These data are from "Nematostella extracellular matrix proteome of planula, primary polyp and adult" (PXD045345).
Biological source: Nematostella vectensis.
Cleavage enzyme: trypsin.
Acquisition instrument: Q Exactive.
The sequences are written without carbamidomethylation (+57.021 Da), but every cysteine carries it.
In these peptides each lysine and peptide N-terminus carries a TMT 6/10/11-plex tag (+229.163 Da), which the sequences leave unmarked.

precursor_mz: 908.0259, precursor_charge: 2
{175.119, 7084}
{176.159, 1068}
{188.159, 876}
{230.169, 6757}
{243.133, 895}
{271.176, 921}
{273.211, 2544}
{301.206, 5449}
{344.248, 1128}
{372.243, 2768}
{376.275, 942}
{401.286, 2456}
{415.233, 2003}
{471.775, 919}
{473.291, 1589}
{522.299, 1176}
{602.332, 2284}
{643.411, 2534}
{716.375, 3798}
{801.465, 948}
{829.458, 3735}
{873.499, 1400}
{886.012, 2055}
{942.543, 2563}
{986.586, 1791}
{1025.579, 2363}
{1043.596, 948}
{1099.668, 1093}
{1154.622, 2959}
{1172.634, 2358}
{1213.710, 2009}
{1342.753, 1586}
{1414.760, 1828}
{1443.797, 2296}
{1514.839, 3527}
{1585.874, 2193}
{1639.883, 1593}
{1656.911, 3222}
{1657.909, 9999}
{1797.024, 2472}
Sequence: AATENLLTEIELLR (prob. 99%)
Modified residues: only the fixed ones
Monoisotopic mass: 1814.0352 Da
Precursor error: +1.1 ppm
Matched intensity: 72%
Backbone bonds with an ion: 11 of 13
Source protein: Serine/threonine-protein kinase ULK3 (NEMVEDRAFT_v1g104383, A7S4I8)
Taxon: Nematostella vectensis
Peak annotations: [(175.119, "y1"), (401.286, "y3"), (643.411, "y5"), (873.499, "y7"), (986.586, "y8"), (1099.668, "y9"), (1213.710, "y10"), (1342.753, "y11"), (1443.797, "y12"), (1514.839, "y13"), (301.206, "b1"), (372.243, "b2"), (473.291, "b3"), (602.332, "b4"), (716.375, "b5"), (829.458, "b6"), (942.543, "b7"), (1043.596, "b8"), (1172.634, "b9"), (1414.760, "b11"), (271.176, "y2-NH3"), (1025.579, "b8-H2O"), (1154.622, "b9-H2O"), (273.211, "a1"), (344.248, "a2"), (801.465, "a6"), (243.133, "internal EI"), (230.169, "intact tag")]